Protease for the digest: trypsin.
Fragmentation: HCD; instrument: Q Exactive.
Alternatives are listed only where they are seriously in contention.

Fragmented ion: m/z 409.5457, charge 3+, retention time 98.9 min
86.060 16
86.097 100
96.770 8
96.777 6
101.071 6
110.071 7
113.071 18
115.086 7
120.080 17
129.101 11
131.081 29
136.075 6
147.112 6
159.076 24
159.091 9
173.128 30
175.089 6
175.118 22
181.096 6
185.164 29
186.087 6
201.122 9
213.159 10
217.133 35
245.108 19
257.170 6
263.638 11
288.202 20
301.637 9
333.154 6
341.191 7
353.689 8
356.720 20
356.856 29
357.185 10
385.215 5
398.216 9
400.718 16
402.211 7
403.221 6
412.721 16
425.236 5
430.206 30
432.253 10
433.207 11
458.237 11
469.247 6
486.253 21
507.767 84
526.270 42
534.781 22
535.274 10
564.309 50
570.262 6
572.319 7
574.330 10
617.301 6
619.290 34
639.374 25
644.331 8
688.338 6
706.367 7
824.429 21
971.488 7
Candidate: GTPFGGALGAGH(+57.02)K 0.90
Mods: carbamidomethylation on H12 | Chemical formula: C54H83N17O16 | Monoisotopic mass: 1225.6204 Da | Mass error: -4.2 ppm | Intensity explained: 41% | Bonds covered: 8 of 12 | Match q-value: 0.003 | Observed mass: 1225.615 Da | Order not shown by the fragments: G1-T2, G5-L8
Labelled peaks: y1 +K (147.112), y2 +H(+57.02) (341.191), y3 +G (398.216), y4 +A (469.247), y5 +G (526.270), y5++ (263.638), y9 (824.429), y9++ (412.721), y10 +F (971.488), y10++ (486.253), y11++ +P (534.781), y11+++ (356.856), b2 +GT (159.076), y1-H2O (129.101), b7-H2O (570.262), a2 (131.081), int GGA (186.087), int FGGA (333.154), int PFGGA (430.206), immonium L/I (86.097), immonium H (110.071), immonium F (120.080)